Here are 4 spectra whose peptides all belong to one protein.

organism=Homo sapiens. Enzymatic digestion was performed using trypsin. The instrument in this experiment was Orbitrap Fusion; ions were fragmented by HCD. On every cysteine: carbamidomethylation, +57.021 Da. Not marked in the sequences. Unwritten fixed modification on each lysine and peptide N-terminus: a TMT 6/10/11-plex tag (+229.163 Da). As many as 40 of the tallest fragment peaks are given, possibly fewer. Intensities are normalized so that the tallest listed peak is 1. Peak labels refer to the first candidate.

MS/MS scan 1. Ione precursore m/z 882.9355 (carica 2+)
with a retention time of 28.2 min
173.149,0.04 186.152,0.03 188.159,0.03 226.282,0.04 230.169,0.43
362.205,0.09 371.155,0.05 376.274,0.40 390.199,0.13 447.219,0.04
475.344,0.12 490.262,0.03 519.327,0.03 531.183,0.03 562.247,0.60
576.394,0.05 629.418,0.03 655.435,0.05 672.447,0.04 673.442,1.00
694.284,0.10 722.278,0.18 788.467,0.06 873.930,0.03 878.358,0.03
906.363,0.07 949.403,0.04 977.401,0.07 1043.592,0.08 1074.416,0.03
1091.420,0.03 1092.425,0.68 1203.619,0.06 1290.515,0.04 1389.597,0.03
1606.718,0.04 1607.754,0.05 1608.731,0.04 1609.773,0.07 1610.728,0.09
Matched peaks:
- y1, 376.27
- y2, 475.34
- y3, 576.39
- y4, 673.44
- y5, 788.47
- y8, 1043.59
- y9, 1203.62
- b1, 390.20
- b2, 447.22
- b3, 562.25
- b4, 722.28
- b6, 906.36
- b7, 977.40
- b8, 1092.43
- b10, 1290.52
- b11, 1389.60
- y4-H2O, 655.44
- b8-H2O, 1074.42
- a1, 362.21
- a4, 694.28
- a7, 949.40
- prec-H2O 2+, 873.93
- internal PSAD, 371.16
- intact tag, 230.17
Peptide: CGDCPSADPTVK
Match confidence: 0.99

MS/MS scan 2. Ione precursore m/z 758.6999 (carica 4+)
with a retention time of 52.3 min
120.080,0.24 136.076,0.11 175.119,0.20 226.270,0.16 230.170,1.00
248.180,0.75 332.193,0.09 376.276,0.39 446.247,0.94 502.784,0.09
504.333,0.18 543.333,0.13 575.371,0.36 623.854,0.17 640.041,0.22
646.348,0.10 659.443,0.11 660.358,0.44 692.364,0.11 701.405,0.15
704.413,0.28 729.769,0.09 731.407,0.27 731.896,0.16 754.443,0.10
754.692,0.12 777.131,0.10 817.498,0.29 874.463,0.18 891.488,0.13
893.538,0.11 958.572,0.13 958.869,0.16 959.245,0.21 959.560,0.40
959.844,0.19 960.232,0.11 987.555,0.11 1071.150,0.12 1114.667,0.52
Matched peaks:
- y1, 376.28
- y2, 504.33
- y3, 575.37
- y4, 704.41
- y5, 817.50
- y8, 1114.67
- y12 2+, 893.54
- y15 2+, 1071.15
- b3 2+, 332.19
- b5, 891.49
- b5 2+, 446.25
- b6 2+, 502.78
- b8 2+, 623.85
- b12 2+, 959.56
- b12 3+, 640.04
- b14 3+, 701.41
- b3-NH3, 646.35
- b5-NH3, 874.46
- b6-NH3, 987.56
- prec-NH3 4+, 754.44
- immonium Y, 136.08
- intact tag, 230.17
- prec-NH3 4+ 13C, 754.69
Peptide: YNRLDIIETNVKPSILEAQK
Match confidence: 0.99

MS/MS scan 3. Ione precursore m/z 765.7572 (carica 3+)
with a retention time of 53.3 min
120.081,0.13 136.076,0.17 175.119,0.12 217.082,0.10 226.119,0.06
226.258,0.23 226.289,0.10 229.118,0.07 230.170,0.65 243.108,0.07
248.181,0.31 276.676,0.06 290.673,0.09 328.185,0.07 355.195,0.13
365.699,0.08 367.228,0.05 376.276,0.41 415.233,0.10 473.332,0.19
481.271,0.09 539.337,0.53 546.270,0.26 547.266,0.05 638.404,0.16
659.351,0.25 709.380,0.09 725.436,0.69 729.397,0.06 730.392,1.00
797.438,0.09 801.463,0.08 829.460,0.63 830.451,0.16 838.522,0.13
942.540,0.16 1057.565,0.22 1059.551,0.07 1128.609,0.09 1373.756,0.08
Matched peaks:
- y1, 376.28
- y2, 539.34
- y3, 638.40
- y4, 725.44
- y5, 838.52
- b3, 546.27
- b4, 659.35
- b5, 730.39
- b6, 829.46
- b7, 942.54
- b8, 1057.57
- b9, 1128.61
- a6, 801.46
- internal DL, 229.12
- internal NQ, 243.11
- internal VLD, 328.19
- immonium Y, 136.08
- intact tag, 230.17
Peptide: SNDLAVLDASNQISVYK
Match confidence: 0.99

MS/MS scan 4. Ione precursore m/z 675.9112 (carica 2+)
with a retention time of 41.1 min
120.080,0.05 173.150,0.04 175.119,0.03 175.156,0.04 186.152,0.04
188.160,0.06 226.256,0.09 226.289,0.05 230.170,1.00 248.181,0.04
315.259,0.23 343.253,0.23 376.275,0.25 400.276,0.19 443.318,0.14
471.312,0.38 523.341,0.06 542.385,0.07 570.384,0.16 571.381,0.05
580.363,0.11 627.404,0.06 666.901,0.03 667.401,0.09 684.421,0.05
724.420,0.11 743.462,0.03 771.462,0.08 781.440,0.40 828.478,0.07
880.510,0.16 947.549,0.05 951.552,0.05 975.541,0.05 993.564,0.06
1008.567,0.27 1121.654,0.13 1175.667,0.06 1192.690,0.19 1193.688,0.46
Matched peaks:
- y1, 376.28
- y2, 523.34
- y3, 580.36
- y4, 667.40
- y5, 724.42
- y6, 781.44
- y7, 880.51
- y8, 951.55
- y9, 1008.57
- b1, 343.25
- b2, 400.28
- b3, 471.31
- b4, 570.38
- b5, 627.40
- b6, 684.42
- b7, 771.46
- b8, 828.48
- b9, 975.54
- a1, 315.26
- a3, 443.32
- a4, 542.39
- a7, 743.46
- a9, 947.55
- prec-H2O 2+, 666.90
- immonium F, 120.08
- intact tag, 230.17
Peptide: LGAVGGSGFK
Match confidence: 0.99

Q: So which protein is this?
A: Elongator complex protein 1 (ELP1, O95163).

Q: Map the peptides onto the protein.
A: SNDLAVLDASNQISVYK (436-452), CGDCPSADPTVK (453-464), LGAVGGSGFK (465-474), YNRLDIIETNVKPSILEAQK (1099-1118).

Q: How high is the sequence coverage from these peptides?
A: 4%, that is 59 of 1332 residues.